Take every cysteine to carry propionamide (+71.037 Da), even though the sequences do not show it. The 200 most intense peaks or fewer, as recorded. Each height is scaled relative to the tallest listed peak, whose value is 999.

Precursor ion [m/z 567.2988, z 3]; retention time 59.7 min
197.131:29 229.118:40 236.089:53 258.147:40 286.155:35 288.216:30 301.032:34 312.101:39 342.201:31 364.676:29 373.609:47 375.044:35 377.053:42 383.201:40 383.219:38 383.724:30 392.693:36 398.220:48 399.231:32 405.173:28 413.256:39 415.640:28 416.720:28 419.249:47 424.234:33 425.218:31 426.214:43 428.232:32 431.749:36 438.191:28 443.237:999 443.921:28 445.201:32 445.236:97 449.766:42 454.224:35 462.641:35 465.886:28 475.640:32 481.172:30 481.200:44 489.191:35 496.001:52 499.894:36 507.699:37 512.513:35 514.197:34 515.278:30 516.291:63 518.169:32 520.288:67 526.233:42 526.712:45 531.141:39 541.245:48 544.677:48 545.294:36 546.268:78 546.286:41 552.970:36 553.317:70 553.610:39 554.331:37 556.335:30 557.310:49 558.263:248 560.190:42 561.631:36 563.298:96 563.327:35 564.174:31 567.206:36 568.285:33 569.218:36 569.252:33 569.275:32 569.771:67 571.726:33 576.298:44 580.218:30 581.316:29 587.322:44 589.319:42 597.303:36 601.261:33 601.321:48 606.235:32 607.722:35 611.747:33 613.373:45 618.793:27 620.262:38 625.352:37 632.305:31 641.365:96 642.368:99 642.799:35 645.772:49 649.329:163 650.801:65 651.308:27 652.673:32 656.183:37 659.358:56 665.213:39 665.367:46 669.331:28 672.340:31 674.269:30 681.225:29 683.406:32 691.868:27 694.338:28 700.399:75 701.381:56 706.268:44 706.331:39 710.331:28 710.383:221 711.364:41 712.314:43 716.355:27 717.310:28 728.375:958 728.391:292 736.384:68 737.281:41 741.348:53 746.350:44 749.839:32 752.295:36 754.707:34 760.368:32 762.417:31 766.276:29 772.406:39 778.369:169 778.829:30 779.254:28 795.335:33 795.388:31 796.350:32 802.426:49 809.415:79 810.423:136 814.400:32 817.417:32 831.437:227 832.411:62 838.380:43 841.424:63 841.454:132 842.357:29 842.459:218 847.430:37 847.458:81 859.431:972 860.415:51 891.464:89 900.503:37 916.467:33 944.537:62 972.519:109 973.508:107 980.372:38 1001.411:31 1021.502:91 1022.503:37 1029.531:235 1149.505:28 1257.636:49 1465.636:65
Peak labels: y4 at 443.237, y5 at 558.263, y7 at 728.375, y8 at 841.454, b3 at 399.231, b5 at 641.365, b6 at 728.391, b7 at 859.431, b8 at 972.519, b9 at 1029.531, b9^2 at 515.278, b11 at 1257.636, y4-NH3 at 426.214, y5-NH3 at 541.245, b6-H2O at 710.383, b6-NH3 at 711.364, b7-H2O at 841.424, b10-NH3^2 at 563.298, b12-NH3^2 at 669.331, a6 at 700.399, a7 at 831.437, precursor-NH3^3 at 561.631, int. ID at 229.118
Proposed sequence: IRELESMIGIDPGNR (0.99)
PTMs: none
Molecular formula: C71H122N22O24S
Calculated mass: 1698.8723 Da
Matched intensity: 43%
Bonds covered: 8 of 14
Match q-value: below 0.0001
Protein: D-glutamate cyclase, mitochondrial (DGLUCY, Q7Z3D6)
Protein positions: 295-309
Organism: Homo sapiens
Observed mass: 1698.875 Da
Stretches of unproven order: I1-E3, L4-E5, P12-R15

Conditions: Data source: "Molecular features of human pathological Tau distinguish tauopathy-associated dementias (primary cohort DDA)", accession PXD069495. Source species: Homo sapiens. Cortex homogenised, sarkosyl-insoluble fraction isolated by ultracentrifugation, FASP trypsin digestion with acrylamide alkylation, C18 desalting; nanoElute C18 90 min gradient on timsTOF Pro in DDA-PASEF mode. The proteins were cleaved with trypsin. The experiment used timsTOF Pro as its mass spectrometer.